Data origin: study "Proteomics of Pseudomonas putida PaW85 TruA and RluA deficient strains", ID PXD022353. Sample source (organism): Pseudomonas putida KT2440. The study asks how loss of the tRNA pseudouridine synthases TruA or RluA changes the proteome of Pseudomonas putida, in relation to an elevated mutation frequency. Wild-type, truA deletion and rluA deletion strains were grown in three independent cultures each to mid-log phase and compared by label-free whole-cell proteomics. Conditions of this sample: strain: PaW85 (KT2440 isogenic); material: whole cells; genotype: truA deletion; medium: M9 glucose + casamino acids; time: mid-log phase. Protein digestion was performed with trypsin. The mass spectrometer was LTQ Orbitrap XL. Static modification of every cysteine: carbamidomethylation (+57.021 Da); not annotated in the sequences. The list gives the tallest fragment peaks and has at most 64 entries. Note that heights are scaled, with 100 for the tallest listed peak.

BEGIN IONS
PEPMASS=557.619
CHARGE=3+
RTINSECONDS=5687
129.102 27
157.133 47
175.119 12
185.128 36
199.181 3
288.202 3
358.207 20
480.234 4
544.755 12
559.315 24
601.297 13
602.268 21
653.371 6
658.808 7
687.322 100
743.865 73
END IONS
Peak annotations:
157.13,a(2)+
175.12,y(1)+
185.13,b(2)+
480.23,y(8)++
544.76,y(9)++
602.27,y(10)++
658.81,y(11)++
687.32,y(12)++
743.87,y(13)++
Suggested sequence: ALLGLDENRQEEGAR (confidence 0.99)
PTMs: none | Formula: C68H115N23O26 | Monoisotopic mass: 1669.8384 Da | Cleavages seen: 7 of 14 | Protein match: Probable chromosome-partitioning protein ParB (parB, P0A151) | Location: 195-209 | Protein's organism: Pseudomonas putida | Neutral mass: 1669.835 Da | Stretches of unproven order: A1-L2, N8-A14